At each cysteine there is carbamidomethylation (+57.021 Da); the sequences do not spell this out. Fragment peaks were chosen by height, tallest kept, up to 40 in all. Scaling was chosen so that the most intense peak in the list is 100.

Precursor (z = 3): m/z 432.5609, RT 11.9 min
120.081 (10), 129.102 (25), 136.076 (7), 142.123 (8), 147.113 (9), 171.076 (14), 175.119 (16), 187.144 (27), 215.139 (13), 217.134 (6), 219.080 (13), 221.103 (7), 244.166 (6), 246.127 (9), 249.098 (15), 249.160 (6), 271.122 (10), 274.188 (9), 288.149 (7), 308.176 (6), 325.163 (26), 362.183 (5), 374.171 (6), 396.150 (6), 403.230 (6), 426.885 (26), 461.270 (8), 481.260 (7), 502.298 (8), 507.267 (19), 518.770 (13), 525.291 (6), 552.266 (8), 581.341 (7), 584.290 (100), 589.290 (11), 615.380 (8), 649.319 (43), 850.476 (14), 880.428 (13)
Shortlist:
1. KMRPFEGFQR: 99%
Modifications: none
Elemental formula: C58H90N18O14S
Explained intensity: 36%
Cleavages seen: 5 of 9
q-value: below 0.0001
From protein: Heterogeneous nuclear ribonucleoprotein U-like protein 1 (Hnrnpul1, Q8VDM6)
Location: 518-527
Neutral mass: 1294.661 Da
Order not shown by the fragments: P4-E6, G7-Q9
Fragment annotation: 175.119 = y1 | 507.267 = y4 | 880.428 = y7 | 518.770 = y8 2+ | 584.290 = y9 2+ | 426.885 = parent-NH3 3+ | 374.171 = internal PFE | 120.081 = immonium F

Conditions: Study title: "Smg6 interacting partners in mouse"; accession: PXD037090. Sample origin: Mus musculus. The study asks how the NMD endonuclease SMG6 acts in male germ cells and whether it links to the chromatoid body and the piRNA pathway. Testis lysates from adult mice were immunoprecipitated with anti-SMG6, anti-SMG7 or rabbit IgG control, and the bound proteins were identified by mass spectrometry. Experimental condition: material: chromatoid body from testis; genotype: Smg6 germ-cell conditional knockout (Ngn3-Cre); extract: DDX4 immunoprecipitation (chromatoid body isolation). enzyme=trypsin. Instrument and fragmentation method: LTQ Orbitrap Elite, HCD.